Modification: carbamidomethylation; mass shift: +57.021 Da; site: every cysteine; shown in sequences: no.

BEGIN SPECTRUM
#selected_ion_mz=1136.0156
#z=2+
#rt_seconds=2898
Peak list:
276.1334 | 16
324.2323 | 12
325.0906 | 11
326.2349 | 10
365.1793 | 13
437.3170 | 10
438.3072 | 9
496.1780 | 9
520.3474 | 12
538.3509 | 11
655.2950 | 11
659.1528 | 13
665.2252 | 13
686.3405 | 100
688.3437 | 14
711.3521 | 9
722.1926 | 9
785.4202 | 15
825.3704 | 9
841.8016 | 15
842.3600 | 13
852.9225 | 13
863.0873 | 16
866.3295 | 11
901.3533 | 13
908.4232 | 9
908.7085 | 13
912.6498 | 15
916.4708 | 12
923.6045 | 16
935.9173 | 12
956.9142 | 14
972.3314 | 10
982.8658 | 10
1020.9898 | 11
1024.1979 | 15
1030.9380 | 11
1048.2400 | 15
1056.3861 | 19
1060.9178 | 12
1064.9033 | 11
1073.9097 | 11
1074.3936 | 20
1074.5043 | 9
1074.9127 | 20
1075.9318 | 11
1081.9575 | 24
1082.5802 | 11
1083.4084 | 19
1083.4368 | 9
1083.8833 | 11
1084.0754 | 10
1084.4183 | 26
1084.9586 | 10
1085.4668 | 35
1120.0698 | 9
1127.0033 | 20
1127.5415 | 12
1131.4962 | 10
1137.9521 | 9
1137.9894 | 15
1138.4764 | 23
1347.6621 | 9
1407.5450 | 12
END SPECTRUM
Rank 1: PLILTEDDDEDDDVPEGVER, likely
Observed mass: 2270.017 Da
Peak labels: 686.3405: y6; 785.4202: y7; 1030.9380: y18^2; 324.2323: b3; 437.3170: b4; 538.3509: b5; 520.3474: b5-H2O; 1127.0033: precursor-H2O^2

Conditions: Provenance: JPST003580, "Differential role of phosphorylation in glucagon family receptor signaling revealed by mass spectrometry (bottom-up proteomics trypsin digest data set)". The sample was taken from Homo sapiens. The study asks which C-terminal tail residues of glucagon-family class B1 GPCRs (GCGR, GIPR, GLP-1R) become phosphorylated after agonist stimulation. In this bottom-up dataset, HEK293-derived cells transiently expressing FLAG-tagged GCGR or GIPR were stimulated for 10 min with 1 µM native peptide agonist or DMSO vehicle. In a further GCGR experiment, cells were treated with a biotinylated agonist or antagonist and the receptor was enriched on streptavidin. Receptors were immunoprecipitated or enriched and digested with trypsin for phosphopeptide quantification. Recorded for this sample: strain: FreeStyle 293-F; material: cells; treatment: vehicle (DMSO); time: 10 min. Protease used: trypsin.